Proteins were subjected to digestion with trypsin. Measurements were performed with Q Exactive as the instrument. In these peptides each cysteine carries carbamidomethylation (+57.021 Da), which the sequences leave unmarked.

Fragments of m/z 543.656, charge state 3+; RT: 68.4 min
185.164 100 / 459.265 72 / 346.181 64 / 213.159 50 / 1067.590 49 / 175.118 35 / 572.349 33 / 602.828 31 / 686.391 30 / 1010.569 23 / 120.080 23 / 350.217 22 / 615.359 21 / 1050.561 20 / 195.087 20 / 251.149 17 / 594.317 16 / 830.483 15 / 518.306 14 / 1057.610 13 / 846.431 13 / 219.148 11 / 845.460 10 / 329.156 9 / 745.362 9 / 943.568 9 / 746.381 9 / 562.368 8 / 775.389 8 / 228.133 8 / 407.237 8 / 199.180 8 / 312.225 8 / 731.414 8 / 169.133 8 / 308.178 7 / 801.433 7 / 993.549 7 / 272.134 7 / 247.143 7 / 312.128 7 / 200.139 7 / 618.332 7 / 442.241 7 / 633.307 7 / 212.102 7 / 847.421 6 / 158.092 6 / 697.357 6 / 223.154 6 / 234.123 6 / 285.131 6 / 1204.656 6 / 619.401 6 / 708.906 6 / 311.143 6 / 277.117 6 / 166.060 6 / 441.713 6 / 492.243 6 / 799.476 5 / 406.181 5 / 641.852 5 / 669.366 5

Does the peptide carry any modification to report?
Negative.

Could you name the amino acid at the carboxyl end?
It is arginine (R).

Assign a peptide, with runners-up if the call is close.
VLVLHGPNLNLLGNR
Estimated probability: 0.99
Other contenders: none

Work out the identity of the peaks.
{"a2": 185.16, "y4": 459.27, "y3": 346.18, "b2": 213.16, "y10": 1067.59, "y1": 175.12, "y5": 572.35, "y11 2+": 602.83, "y6": 686.39, "y9": 1010.57, "int VLH": 350.22, "y10-NH3": 1050.56, "int HG": 195.09, "int LH": 251.15, "y11-NH3 2+": 594.32, "b8": 830.48, "b10": 1057.61, "y3-NH3": 329.16, "b9": 943.57, "b5": 562.37, "int NL": 228.13, "b8-NH3 2+": 407.24, "b3": 312.23, "y9-NH3": 993.55, "y2-NH3": 272.13, "int NL-CO": 200.14, "y4-NH3": 442.24, "int PN": 212.10, "y1-NH3": 158.09, "int LH-CO": 223.15, "y11": 1204.66, "y13 2+": 708.91, "y7": 799.48, "int HGPN": 406.18, "y6-NH3": 669.37}

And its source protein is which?
3-dehydroquinate dehydratase (aroQ, A0A0K2GD24), residues 4 to 18.

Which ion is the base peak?
m/z: 185.164 | Ion: a2 | Description: the first 2 residues (VL), charge 1+, minus CO